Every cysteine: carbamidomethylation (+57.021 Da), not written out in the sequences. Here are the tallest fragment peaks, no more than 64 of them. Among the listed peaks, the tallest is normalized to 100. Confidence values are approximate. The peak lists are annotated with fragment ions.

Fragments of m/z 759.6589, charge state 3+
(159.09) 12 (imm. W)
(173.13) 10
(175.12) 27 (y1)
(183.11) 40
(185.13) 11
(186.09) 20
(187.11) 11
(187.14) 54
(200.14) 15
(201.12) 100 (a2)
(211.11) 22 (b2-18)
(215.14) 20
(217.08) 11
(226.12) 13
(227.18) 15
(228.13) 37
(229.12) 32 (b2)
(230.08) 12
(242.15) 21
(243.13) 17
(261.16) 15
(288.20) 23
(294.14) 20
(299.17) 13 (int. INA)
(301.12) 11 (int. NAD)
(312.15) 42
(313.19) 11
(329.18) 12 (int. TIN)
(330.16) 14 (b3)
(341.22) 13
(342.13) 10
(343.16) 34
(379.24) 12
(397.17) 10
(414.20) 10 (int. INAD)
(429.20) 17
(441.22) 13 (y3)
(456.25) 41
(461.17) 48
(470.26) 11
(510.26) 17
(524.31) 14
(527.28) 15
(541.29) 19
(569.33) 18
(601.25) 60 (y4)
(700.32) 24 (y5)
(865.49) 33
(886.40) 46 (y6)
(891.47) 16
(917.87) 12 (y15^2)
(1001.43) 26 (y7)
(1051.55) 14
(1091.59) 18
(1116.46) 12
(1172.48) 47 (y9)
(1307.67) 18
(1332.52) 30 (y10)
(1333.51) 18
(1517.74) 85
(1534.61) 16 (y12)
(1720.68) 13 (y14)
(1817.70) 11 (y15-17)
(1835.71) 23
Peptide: EVTINADTTCGNDWVCEHR (confidence 99%)
Error: -1.6 ppm | Matched intensity: 37% | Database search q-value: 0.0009 | Precursor neutral mass: 2275.955 Da | Residues whose order the peaks leave open: E1-V2, A6-D7, G11-N12, E17-H18

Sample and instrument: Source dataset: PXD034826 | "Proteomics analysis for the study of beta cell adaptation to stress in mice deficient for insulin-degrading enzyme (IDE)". Organism: Mus musculus. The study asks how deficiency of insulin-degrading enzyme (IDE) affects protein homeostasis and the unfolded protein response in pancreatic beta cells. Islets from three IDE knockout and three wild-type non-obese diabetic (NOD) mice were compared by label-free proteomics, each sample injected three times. Experimental condition: strain: NOD; material: pancreatic islets. Cleaved with trypsin. Data acquired on timsTOF. Peaks come from MaxQuant's processed lists, in which most multiply charged fragments are given as 1+.